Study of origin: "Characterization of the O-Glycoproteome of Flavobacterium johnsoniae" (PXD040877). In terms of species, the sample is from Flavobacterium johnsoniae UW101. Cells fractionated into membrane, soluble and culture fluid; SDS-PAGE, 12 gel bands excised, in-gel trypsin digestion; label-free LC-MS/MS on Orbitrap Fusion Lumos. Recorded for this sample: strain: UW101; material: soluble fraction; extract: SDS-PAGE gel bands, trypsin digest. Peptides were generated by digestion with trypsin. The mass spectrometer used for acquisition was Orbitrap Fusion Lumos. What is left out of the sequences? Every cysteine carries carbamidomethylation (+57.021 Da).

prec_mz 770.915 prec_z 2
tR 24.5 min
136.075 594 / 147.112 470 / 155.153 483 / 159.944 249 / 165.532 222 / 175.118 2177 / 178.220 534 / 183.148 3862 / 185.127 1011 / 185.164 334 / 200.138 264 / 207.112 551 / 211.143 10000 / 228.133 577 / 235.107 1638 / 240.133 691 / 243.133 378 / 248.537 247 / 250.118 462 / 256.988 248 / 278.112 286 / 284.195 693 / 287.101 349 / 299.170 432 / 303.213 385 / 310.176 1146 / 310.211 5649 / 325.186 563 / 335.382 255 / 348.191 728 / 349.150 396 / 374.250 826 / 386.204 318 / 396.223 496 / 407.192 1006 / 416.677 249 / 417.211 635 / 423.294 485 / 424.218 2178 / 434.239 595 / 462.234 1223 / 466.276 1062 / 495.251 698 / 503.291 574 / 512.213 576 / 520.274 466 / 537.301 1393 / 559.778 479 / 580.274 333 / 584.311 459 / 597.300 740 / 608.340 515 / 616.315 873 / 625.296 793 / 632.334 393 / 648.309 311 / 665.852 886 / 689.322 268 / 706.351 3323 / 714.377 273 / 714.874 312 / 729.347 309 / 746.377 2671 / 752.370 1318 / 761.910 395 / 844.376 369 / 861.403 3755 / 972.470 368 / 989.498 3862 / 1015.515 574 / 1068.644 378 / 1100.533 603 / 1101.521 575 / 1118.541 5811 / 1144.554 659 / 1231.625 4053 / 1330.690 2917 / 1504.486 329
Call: [+26.0157]-IAVIEKDNEEAKR (75%) / none of these (25%)
Assignments: 175.118 [y1], 183.148 [a2], 200.138 [int(AK)], 211.143 [b2], 243.133 [int(IE)], 284.195 [int(AVI)], 303.213 [y2], 310.211 [b3], 374.250 [y3], 423.294 [b4], 495.251 [y8^2], 503.291 [y4], 559.778 [y9^2], 616.315 [y10^2], 632.334 [y5], 665.852 [y11^2], 729.347 [y6-NH3], 746.377 [y6], 761.910 [precursor-H2O^2], 844.376 [y7-NH3], 861.403 [y7], 972.470 [y8-NH3], 989.498 [y8], 1100.533 [y9-H2O], 1101.521 [y9-NH3], 1118.541 [y9], 1231.625 [y10], 1330.690 [y11]